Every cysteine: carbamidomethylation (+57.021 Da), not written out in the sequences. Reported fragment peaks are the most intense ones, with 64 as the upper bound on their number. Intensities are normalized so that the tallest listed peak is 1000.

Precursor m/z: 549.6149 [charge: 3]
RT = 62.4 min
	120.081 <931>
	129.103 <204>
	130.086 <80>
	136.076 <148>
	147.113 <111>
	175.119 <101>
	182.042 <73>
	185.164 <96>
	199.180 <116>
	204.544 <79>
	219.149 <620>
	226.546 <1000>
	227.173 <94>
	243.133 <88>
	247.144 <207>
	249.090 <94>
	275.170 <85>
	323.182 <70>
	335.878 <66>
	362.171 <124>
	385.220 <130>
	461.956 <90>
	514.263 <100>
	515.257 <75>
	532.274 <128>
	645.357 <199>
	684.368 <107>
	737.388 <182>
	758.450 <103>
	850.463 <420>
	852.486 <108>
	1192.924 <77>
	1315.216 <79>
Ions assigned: 147.113 y1+ +K, 275.170 y2+ +Q, 532.274 y4+ +EQ, 645.357 y5+ +L, 323.182 y5++, 758.450 y6+ +L, 249.090 b2+ +M(ox)T, 362.171 b3+ +L, 129.103 y1-H2O+, 130.086 y1-NH3+, 385.220 y3-H2O+, 514.263 y4-H2O+
Peptide call: M(ox)TLPETAELLEQQK, 0.99
Mods: oxidation on M1 | Error: -0.3 ppm | Matched intensity: 23% | Cleavages seen: 7 of 13 | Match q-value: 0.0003 | Protein: Beta-xylanase (FOMPIDRAFT_114031, S8EHI0) | Precursor neutral mass: 1645.823 Da | Stretches of unproven order: M1-T2, P4-E8, E11-Q12

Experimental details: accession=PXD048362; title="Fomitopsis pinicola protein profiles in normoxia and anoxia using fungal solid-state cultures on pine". This sample is of Fomitopsis pinicola origin. Enzymatic digestion was performed using trypsin. The experiment used Orbitrap Exploris 480 as its mass spectrometer.